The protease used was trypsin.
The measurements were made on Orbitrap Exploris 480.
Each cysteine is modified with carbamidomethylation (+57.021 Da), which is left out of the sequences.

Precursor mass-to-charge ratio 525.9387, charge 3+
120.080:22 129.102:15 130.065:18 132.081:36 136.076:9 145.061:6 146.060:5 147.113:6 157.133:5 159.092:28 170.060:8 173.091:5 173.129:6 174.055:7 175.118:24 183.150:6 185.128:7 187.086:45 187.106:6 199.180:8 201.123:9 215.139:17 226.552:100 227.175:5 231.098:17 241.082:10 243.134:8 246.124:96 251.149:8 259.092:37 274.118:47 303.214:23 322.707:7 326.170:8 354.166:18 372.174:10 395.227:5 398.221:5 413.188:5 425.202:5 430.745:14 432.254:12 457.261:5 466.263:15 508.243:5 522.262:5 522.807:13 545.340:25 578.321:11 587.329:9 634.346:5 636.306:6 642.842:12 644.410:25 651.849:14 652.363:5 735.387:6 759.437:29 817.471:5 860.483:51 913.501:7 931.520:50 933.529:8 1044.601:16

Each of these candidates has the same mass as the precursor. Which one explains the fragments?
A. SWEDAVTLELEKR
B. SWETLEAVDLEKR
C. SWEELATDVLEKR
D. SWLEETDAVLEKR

Final answer: C, SWEELATDVLEKR. Per candidate, the matched b and y ions number 7 for A, 8 for B, 16 for C and 10 for D.

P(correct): 0.99
Peak labels: y1+ at 175.118 | y2+ at 303.214 | y3+ at 432.254 | y4+ at 545.340 | y5+ at 644.410 | y5++ at 322.707 | y6+ at 759.437 | y7+ at 860.483 | y7++ at 430.745 | y8+ at 931.520 | y8++ at 466.263 | y9+ at 1044.601 | y9++ at 522.807 | y10++ at 587.329 | y11++ at 651.849 | b2+ at 274.118 | y8-H2O+ at 913.501 | y8-H2O++ at 457.261 | y10-H2O++ at 578.321 | y11-H2O++ at 642.842 | a2+ at 246.124 | internal-LA-CO at 157.133 | internal-AT at 173.091 | internal-LA at 185.128 | internal-EL-CO at 215.139 | internal-EE-CO at 231.098 | internal-EE-H2O at 241.082 | internal-EL at 243.134 | internal-EE at 259.092 | internal-EEL-H2O at 354.166 | internal-EEL at 372.174 | imm W at 159.092